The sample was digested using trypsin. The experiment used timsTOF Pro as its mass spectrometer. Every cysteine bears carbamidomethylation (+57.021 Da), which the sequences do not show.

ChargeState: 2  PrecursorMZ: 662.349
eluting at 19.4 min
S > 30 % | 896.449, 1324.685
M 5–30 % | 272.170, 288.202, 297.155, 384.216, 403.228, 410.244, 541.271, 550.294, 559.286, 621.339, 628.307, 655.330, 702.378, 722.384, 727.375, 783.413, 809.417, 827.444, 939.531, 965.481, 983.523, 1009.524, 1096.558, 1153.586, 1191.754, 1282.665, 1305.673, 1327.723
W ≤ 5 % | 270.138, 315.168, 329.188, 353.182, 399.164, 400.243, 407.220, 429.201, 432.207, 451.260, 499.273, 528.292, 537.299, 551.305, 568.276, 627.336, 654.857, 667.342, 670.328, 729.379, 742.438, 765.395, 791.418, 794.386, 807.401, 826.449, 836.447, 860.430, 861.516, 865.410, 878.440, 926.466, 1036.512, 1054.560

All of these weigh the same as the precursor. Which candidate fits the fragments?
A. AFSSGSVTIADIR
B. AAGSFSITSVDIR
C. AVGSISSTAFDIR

C, sequence AVGSISSTAFDIR. Matching b and y ions: 3 for A, 3 for B and 12 for C.

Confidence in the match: 99%
Fragment matches:
y8	896.449
y7	809.417
y11	1153.586
y6	722.384
y9	1009.524
y2	288.202
y4	550.294
y5	621.339
b4-H2O	297.155
y10	1096.558
y3	403.228
b5-H2O	410.244
b11	1036.512
y8-H2O	878.440
b4	315.168
y7-H2O	791.418
y6-NH3 2+	353.182